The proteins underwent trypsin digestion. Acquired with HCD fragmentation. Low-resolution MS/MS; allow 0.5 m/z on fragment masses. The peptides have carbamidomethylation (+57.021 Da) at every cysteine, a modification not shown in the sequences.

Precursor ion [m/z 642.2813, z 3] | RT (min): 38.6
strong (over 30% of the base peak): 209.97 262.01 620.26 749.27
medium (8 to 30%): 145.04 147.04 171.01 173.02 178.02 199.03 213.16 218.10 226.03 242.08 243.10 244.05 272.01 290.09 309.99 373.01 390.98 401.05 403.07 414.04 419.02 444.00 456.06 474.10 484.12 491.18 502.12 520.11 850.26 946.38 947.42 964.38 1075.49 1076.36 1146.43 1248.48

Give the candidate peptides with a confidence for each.
GAIECETAENTEECIAK (0.99)

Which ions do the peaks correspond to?
620.26 -> y5, 749.27 -> y6, 218.10 -> y2, 491.18 -> y4, 964.38 -> y8, 850.26 -> y7, 147.04 -> y1, 1076.36 -> y9-NH3, 946.38 -> y8-H2O, 242.08 -> b3, 1248.48 -> y11-NH3, 1146.43 -> y10-H2O, 1075.49 -> b10 or y9-H2O

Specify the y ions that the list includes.
y1, y2, y4, y5, y6, y7 and y8.

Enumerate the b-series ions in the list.
b3.

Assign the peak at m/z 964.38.
That peak, m/z 964.38, is y8: the last 8 residues (NTEECIAK), charge 1+.

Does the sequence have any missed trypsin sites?
Missed cleavages: none.